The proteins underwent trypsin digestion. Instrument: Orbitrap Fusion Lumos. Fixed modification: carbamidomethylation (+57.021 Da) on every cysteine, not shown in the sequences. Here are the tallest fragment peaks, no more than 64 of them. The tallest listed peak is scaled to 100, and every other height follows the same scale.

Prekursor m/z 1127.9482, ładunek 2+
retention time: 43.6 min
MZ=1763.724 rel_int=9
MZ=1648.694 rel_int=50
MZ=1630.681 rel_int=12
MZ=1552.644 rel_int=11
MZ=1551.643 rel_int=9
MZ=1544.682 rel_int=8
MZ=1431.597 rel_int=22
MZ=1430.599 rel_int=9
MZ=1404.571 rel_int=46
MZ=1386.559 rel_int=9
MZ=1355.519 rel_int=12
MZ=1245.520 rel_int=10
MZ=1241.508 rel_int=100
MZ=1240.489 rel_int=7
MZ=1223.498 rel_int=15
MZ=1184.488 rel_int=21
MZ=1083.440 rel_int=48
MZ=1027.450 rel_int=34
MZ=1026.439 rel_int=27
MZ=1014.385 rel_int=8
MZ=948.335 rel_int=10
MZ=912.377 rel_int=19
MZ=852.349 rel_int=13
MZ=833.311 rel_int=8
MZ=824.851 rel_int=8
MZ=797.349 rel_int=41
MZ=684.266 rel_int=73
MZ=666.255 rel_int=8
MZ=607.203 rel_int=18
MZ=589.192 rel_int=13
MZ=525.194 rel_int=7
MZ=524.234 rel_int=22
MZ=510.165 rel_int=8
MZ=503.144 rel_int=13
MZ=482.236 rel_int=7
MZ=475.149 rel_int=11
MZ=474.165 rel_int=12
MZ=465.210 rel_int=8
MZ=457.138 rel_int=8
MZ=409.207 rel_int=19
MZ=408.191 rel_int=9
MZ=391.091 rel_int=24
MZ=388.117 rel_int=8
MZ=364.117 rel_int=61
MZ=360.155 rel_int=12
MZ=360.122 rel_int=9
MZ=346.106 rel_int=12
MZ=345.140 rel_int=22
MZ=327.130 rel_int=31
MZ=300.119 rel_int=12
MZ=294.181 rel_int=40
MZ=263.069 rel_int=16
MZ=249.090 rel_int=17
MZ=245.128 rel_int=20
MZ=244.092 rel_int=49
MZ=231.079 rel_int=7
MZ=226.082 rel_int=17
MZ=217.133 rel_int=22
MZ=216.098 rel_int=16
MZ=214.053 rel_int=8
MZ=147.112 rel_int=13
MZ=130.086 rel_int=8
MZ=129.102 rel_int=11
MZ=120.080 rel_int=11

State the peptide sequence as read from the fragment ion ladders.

Precursor m/z 1127.9482, charge 2+, neutral mass 2253.882 Da.

y series, read from the C-terminus, starting from water plus a proton (19.018):
y1 147.112: +128.094 = K
y2 294.181: +147.069 = F
y3 409.207: +115.026 = D
y4 524.234: +115.027 = D
y5 684.266: +160.032 = C(+57.02)
y6 797.349: +113.083 = L/I
y7 912.377: +115.028 = D
y9 1083.440: +171.063 = a gap (could be G + N, in either order)
y10 1184.488: +101.048 = T
y11 1241.508: +57.020 = G
y12 1404.571: +163.063 = Y
y13 1551.643: +147.072 = F
y14 1648.694: +97.051 = P
y15 1763.724: +115.030 = D
Intact peptide (MH+) less the final y ion: 491.17 = an unassigned stretch

b series, read from the N-terminus, starting from a proton (1.007):
b2 244.092: +243.085 = a gap (could be D + Q, or E + N, or G + W, in either order)
b3 345.140: +101.048 = T
b5 607.203: +262.063 = a gap (could be D + M(+15.99), or M + M, in either order)
b? 1014.385: +407.182 = an unassigned stretch

Joining the ladders at b 345.140 and y 1763.724: 147.03 = M(+15.99)

What the steps support is [243.085]TM(+15.99)DPFYGT[171.063]DLCDDFK; they leave the rest open. L stands for leucine or isoleucine, which have the same mass.

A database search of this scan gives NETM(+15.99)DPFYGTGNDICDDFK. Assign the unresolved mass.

NE accounts for the 243.085 gap (calc. 243.086).
GN accounts for the 171.063 gap (calc. 171.064).
Whole peptide: calculated 2253.883 Da, measured 2253.882.

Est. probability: 98%
Labelled peaks:
| m/z | ion |
|---|---|
| 120.080 | immonium F |
| 129.102 | y(1)-18 |
| 130.086 | y(1)-17 |
| 147.112 | y(1) |
| 216.098 | a(2) |
| 217.133 | int PF-28 |
| 226.082 | b(2)-18 |
| 231.079 | int TM(+15.99)-18 |
| 244.092 | b(2) |
| 245.128 | int PF |
| 249.090 | int TM(+15.99) |
| 263.069 | int M(+15.99)D |
| 294.181 | y(2) |
| 327.130 | b(3)-18 |
| 345.140 | b(3) |
| 346.106 | int TM(+15.99)D-18 |
| 360.122 | int M(+15.99)DP |
| 360.155 | int DPF |
| 364.117 | int TM(+15.99)D |
| 391.091 | int CDD |
| 408.191 | int PFY |
| 409.207 | y(3) |
| 465.210 | int PFYG |
| 474.165 | b(4)-18 |
| 475.149 | b(4)-17 |
| 524.234 | y(4) |
| 589.192 | b(5)-18 |
| 607.203 | b(5) |
| 666.255 | y(5)-18 |
| 684.266 | y(5) |
| 797.349 | y(6) |
| 824.851 | y(14)^2 |
| 833.311 | b(7)-18 |
| 912.377 | y(7) |
| 1014.385 | b(8) |
| 1083.440 | y(9) |
| 1184.488 | y(10) |
| 1223.498 | y(11)-18 |
| 1241.508 | y(11) |
| 1386.559 | y(12)-18 |
| 1404.571 | y(12) |
| 1551.643 | y(13) |
| 1552.644 | y(13) M+1 |
| 1630.681 | y(14)-18 |
| 1648.694 | y(14) |
| 1763.724 | y(15) |